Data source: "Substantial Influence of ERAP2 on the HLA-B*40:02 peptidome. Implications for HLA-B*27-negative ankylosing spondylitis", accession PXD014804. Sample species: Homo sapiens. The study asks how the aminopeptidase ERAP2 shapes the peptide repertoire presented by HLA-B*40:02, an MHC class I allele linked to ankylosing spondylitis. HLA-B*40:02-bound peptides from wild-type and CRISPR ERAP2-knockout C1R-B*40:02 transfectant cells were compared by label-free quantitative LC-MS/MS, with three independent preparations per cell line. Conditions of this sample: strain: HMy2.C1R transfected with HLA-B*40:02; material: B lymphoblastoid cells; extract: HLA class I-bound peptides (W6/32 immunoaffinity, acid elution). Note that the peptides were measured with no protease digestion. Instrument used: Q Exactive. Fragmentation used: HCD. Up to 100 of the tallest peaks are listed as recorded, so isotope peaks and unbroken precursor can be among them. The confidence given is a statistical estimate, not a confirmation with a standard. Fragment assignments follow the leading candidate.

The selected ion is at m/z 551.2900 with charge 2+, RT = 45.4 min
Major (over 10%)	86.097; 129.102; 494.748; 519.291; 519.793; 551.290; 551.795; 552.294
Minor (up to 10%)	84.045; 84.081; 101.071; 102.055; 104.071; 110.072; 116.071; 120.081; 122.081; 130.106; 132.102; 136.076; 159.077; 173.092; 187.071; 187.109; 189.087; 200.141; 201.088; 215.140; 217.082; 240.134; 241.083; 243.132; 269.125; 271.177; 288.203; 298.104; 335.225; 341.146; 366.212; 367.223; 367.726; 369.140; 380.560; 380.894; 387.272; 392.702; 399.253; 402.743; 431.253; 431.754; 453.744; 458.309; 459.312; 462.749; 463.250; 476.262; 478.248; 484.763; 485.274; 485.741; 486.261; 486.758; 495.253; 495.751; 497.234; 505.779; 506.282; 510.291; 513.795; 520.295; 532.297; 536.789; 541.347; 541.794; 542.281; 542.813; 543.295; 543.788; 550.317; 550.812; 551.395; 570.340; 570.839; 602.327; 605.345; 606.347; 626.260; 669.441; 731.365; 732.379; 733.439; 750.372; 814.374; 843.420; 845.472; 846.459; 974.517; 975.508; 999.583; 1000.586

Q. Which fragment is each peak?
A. [(132.102, "y1"), (288.203, "y2"), (387.272, "y3"), (458.309, "y4"), (605.345, "y5"), (733.439, "y6"), (367.223, "y6 2+"), (402.743, "y7 2+"), (431.253, "y8 2+"), (241.083, "b2"), (298.104, "b3"), (369.140, "b4"), (497.234, "b5"), (814.374, "b8"), (485.741, "b9 2+"), (271.177, "y2-NH3"), (541.347, "y5-CH4SO"), (669.441, "y6-CH4SO"), (335.225, "y6-CH4SO 2+"), (399.253, "y8-CH4SO 2+"), (626.260, "b6-H2O"), (84.045, "a1"), (341.146, "a4"), (519.291, "precursor-CH4SO 2+"), (542.281, "precursor-H2O 2+"), (551.290, "precursor 2+"), (84.081, "imm(K-NH3)"), (86.097, "imm(L/I)"), (101.071, "imm(Q)"), (102.055, "imm(E)"), (367.726, "y6 2+ iso1"), (431.754, "y8 2+ iso1"), (459.312, "y4 iso1"), (519.793, "precursor-CH4SO 2+ iso1"), (520.295, "precursor-CH4SO 2+ iso2"), (551.795, "precursor 2+ iso1"), (552.294, "precursor 2+ iso2"), (606.347, "y5 iso1")]

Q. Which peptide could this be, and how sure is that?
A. (pyro)-QEGAKM(ox)AVRL, very strong, 99%

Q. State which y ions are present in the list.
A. y1, y2, y3, y4, y5, y6, y7 and y8.

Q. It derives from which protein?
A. Junction plakoglobin (JUP, P14923), residues 257 to 266; it is shared, with other genes numbering 1.

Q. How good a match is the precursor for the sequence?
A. The expected m/z is 551.2897, making the error +0.6 ppm.

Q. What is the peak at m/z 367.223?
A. Peak at m/z 367.223, assigned y6 2+: the last 6 residues (KMAVRL), charge 2+.